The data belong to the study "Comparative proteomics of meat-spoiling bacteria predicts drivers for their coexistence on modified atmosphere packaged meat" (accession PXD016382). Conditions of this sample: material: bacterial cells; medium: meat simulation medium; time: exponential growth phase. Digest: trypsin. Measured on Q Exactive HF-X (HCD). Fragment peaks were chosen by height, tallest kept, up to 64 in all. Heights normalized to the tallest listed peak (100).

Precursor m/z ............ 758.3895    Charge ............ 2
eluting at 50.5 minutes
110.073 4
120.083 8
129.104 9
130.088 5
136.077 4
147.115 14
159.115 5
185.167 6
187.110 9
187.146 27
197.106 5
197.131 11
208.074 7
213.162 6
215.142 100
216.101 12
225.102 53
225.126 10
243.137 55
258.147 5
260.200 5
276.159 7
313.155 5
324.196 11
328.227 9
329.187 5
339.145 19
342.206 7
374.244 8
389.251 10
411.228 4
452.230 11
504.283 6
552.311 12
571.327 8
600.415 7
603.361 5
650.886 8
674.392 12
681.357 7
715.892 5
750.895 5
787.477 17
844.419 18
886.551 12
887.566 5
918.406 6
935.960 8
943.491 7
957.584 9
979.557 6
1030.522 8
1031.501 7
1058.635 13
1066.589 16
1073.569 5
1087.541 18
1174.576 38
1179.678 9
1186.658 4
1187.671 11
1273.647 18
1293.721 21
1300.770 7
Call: EIVSGSVYEYIEK 99%
Modified residues: none; Monoisotopic mass: 1514.7504 Da; Matched intensity: 48%; Backbone bonds with an ion: 10 of 12; Precursor neutral mass: 1514.764 Da; Stretches of unproven order: E1-I2, Y10-I11
Marked peaks: y1 147.115 | y2 276.159 | y4 552.311 | y5 681.357 | y6 844.419 | y7 943.491 | y8 1030.522 | y9 1087.541 | y10 1174.576 | y11 1273.647 | b2 243.137 | b3 342.206 | y1-H2O 129.104 | y1-NH3 130.088 | y2-H2O 258.147 | b2-H2O 225.126 | b3-H2O 324.196 | b4-H2O 411.228 | a2 215.142 | internal-VS-CO 159.115 | internal-IV-CO 185.167 | internal-VS 187.110 | internal-IV 213.162 | immonium Y 136.077
Probable second peptide in the scan: TLLETAVIAVDNKK, 2+, precursor 757.95. Ions: b3 328.227 | y4 504.283 | y6 674.392 | y7 787.477 | y8 886.551 | y9 957.584 | y10 1058.635 | y11 1187.671 | y12 1300.770